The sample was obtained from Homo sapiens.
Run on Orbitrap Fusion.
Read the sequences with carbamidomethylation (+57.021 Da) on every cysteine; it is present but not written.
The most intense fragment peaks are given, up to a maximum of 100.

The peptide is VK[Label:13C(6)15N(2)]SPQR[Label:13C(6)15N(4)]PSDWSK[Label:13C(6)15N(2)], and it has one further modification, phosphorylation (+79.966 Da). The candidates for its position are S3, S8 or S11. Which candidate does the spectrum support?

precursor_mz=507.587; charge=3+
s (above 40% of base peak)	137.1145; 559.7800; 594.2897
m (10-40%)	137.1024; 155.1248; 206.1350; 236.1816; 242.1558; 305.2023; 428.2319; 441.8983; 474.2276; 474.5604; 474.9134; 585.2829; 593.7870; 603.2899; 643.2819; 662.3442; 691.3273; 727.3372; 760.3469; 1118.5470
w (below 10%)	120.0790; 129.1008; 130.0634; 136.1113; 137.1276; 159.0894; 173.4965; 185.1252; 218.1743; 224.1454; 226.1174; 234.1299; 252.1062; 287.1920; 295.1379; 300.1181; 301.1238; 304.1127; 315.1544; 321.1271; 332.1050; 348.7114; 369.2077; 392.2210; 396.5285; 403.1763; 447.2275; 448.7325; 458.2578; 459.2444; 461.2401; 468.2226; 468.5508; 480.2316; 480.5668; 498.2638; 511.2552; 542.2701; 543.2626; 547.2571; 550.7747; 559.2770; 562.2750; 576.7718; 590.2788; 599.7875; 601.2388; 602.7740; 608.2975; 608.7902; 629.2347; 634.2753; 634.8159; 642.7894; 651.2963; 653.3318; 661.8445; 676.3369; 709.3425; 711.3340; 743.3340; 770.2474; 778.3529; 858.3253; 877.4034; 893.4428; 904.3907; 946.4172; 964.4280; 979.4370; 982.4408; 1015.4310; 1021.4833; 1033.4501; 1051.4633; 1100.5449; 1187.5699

Placement on S3 fits y9^2+ at 559.7800, y6 at 727.3372 and y9 at 1118.5470; placement on S8 does not. y2 at 242.1558, y3 at 428.2319 and y9^2+ at 559.7800 can be matched with the modification on S3, but not with it on S11. Localized to S3: VK[Label:13C(6)15N(2)]S[Phospho]PQR[Label:13C(6)15N(4)]PSDWSK[Label:13C(6)15N(2)].

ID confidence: near certain, 99%
Assignments: 137.1145 -> y1-H2O; 594.2897 -> y10-H3PO4^2+; 559.7800 -> y9^2+; 474.9134 -> precursor-H3PO4^3+; 474.5604 -> y11^3+; 662.3442 -> y11-H3PO4^2+; 428.2319 -> y3; 236.1816 -> b2; 242.1558 -> y2; 155.1248 -> y1; 691.3273 -> PQR[Label:13C(6)15N(4)]PSD internal; 1118.5470 -> y9; 727.3372 -> y6; 305.2023 -> b3-H3PO4; 643.2819 -> y10^2+; 711.3340 -> y11^2+; 224.1454 -> y2-H2O; 498.2638 -> b9-H3PO4^2+; 634.8159 -> b11-H3PO4^2+; 159.0894 -> W immonium; 447.2275 -> y7^2+; 550.7747 -> y9-H2O^2+; 634.2753 -> y10-H2O^2+; 511.2552 -> y8^2+; 893.4428 -> y7; 1187.5699 -> y10-H3PO4; 547.2571 -> b9^2+; 226.1174 -> PQ internal; 218.1743 -> b2-H2O; 543.2626 -> y4; 392.2210 -> PQR[Label:13C(6)15N(4)] internal; 304.1127 -> K[Label:13C(6)15N(2)]S[Phospho] internal; 403.1763 -> b3; 1100.5449 -> y9-H2O; 300.1181 -> PSD internal; 348.7114 -> b6-H3PO4^2+